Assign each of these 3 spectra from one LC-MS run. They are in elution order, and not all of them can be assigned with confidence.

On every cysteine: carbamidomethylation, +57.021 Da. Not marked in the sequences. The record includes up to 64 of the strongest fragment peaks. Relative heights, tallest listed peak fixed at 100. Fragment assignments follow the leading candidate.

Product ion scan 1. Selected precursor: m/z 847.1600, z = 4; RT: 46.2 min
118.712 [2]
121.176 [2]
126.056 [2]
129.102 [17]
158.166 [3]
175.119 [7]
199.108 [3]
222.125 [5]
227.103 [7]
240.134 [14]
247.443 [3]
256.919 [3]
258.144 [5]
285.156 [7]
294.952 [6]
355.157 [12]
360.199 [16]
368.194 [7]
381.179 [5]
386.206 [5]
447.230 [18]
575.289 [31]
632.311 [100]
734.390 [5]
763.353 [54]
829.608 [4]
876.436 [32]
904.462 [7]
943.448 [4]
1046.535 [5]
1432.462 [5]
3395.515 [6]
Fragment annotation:
175.12  y1
360.20  y4
447.23  y5
575.29  y7
632.31  y8
763.35  y9
876.44  y10
1046.54  y12
943.45  y20-NH3²⁺
199.11  internal EP-CO
227.10  internal EP
240.13  internal GLS-H2O
258.14  internal GLS
381.18  internal PPGE
Possible peptides:
1. (ac)-EKGAPPPGEPGLSHSGSEQPEQTGLLMGGASGGAR [60%]
2. none of these [40%]

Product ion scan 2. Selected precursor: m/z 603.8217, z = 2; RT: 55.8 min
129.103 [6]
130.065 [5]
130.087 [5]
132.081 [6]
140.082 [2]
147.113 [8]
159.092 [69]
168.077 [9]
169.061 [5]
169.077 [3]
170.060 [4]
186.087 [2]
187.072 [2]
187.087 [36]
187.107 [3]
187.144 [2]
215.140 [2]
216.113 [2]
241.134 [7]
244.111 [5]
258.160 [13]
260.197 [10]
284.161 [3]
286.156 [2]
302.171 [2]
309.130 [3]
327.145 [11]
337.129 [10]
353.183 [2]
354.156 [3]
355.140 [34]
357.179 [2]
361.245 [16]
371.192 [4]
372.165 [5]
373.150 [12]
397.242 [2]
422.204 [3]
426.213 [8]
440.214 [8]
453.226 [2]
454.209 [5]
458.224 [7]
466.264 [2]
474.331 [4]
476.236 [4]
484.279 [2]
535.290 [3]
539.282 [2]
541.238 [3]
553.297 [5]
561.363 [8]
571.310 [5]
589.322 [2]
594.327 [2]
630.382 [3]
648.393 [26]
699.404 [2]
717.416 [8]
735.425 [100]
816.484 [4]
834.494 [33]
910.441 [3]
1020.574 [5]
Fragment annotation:
147.11  y1
260.20  y2
361.25  y3
474.33  y4
561.36  y5
648.39  y6
735.43  y7
834.49  y8
1020.57  y9
187.07  b2
373.15  b3
129.10  y1-H2O
130.09  y1-NH3
630.38  y6-H2O
717.42  y7-H2O
816.48  y8-H2O
169.06  b2-H2O
355.14  b3-H2O
454.21  b4-H2O
541.24  b5-H2O
187.11  internal VS
187.14  internal LT-CO
215.14  internal LT
258.16  internal WV-CO
284.16  internal SLT-H2O
286.16  internal WV
302.17  internal SLT
159.09  imm W
Possible peptides:
1. Q(deam)GWVSSSLTLK [90%]
2. QGWVSSSLTLK as its M+1 isotope [5%]
Protein match: Basal cell adhesion molecule (BCAM, P50895)
Protein's organism: Homo sapiens

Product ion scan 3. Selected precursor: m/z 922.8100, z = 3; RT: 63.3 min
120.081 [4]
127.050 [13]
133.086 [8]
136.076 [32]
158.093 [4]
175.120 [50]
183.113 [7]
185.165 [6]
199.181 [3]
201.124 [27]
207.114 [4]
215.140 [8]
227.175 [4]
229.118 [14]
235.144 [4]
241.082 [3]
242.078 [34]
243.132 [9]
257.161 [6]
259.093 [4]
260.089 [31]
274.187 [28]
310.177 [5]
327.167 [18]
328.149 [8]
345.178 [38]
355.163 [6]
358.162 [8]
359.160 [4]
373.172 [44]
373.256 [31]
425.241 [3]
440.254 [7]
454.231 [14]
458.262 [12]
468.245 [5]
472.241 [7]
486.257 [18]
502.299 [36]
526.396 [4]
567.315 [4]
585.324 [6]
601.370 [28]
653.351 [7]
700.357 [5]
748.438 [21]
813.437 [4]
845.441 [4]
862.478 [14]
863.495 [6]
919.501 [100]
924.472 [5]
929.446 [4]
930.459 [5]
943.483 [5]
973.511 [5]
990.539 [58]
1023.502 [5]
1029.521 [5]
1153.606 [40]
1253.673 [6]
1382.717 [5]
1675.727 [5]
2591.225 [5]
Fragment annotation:
175.12  y1
274.19  y2
373.26  y3
502.30  y4
601.37  y5
748.44  y6
862.48  y7
919.50  y8
990.54  y9
1153.61  y10
1253.67  y22²⁺
260.09  b3
373.17  b4
486.26  b5
585.32  b6
700.36  b7
813.44  b8
158.09  y1-NH3
257.16  y2-NH3
973.51  y9-NH3
127.05  b2-H2O
242.08  b3-H2O
355.16  b4-H2O
468.25  b5-H2O
567.32  b6-H2O
924.47  b9-H2O
345.18  a4
458.26  a5
183.11  internal VT-H2O
199.18  internal II-CO
201.12  internal VT
215.14  internal TL
227.18  internal II
229.12  internal DI
241.08  internal EE-H2O
243.13  internal LE
259.09  internal EE
358.16  internal DLE
120.08  imm F
136.08  imm Y
Possible peptides:
1. GSDIIVDLEVTLEEVYAGNFVEVVR as its M+1 isotope [90%]
Protein match: DnaJ homolog subfamily B member 11 (DNAJB11, Q9UBS4)
Protein's organism: Homo sapiens

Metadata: Sample species: Homo sapiens. Digestion of the proteins employed trypsin. Spectra were acquired by HCD fragmentation.